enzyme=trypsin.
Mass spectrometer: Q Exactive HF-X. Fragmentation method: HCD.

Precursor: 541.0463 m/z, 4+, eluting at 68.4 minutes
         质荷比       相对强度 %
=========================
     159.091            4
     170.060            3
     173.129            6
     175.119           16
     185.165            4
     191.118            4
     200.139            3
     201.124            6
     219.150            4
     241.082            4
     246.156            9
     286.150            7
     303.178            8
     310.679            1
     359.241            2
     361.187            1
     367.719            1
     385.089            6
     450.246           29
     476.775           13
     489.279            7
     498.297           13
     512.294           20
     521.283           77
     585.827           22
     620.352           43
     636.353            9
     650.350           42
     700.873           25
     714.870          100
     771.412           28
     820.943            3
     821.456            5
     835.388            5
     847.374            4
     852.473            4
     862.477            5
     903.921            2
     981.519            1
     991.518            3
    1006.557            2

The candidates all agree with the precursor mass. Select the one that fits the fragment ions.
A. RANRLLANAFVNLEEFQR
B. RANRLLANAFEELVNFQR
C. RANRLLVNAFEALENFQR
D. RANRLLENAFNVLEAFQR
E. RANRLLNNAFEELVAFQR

Answer: E
b and y ions matched: 4 for A, 4 for B, 4 for C, 8 for D and 15 for E.

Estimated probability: 99%
Labelled peaks:
* 175.12 = y1
* 286.15 = y2-17
* 303.18 = y2
* 310.68 = y5^2+
* 450.25 = y3
* 476.78 = b8^2+
* 512.29 = b9^2+
* 521.28 = y4
* 585.83 = b10^2+
* 620.35 = y5
* 650.35 = b11^2+
* 714.87 = b12^2+
* 771.41 = b13^2+
* 820.94 = b14^2+
* 862.48 = y7
* 991.52 = y8
* 1006.56 = b9-17